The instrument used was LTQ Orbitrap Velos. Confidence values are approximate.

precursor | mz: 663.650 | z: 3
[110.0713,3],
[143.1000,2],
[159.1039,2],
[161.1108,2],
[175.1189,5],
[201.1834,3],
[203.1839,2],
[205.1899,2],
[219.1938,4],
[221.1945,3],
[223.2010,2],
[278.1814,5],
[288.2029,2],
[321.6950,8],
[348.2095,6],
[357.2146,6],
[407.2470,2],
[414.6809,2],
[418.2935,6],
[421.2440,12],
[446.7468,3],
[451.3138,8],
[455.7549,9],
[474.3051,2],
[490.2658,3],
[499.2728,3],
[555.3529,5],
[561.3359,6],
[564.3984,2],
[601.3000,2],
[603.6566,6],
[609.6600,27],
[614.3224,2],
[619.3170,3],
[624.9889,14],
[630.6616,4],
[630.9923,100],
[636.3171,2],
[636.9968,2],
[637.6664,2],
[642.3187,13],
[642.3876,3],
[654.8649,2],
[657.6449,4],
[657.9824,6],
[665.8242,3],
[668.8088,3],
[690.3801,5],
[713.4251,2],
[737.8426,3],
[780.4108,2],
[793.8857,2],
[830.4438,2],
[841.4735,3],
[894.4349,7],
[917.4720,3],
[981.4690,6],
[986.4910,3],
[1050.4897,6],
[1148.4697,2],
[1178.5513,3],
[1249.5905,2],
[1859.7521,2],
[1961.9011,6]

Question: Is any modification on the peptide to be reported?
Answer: Yes, this peptide carries an iTRAQ 8-plex tag on the N-terminus, phosphorylation on S6 and oxidation on M9.

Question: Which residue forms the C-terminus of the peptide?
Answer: R, that is, arginine.

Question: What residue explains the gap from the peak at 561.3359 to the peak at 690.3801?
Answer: The spacing comes out at 129.0442. That corresponds to glutamate (E), residue mass 129.0426.

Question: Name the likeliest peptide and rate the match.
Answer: {"(itraq8)-LHSAQS(ph)SGM(ox)ESSVLR": 0.98}

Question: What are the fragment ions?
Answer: immonium H at 110.07, y_1+ at 175.12, b_2++ at 278.18, y_2+ at 288.20, b_3++ at 321.70, b_4-H2O++ at 348.21, b_4++ at 357.21, b_1+ at 418.29, b_5++ at 421.24, b_6-H3PO4++ at 455.75, y_4+ at 474.31, b_7-H3PO4++ at 499.27, b_2+ at 555.35, y_5+ at 561.34, b_9-H3PO4++ at 601.30, precursor-H3PO4+++ at 630.99, precursor-CH4SO+++ at 642.32, b_3+ at 642.39, precursor-H2O+++ at 657.64, precursor-NH3+++ at 657.98, b_10-H3PO4++ at 665.82, y_13-H3PO4++ at 668.81, y_6+ at 690.38, b_4+ at 713.43, y_8-CH4SO+ at 830.44, b_5+ at 841.47, y_8+ at 894.43, y_9-CH4SO+ at 917.47, y_9+ at 981.47, y_10-H3PO4+ at 1050.49, y_10+ at 1148.47, y_11-H3PO4+ at 1178.55, y_12-H3PO4+ at 1249.59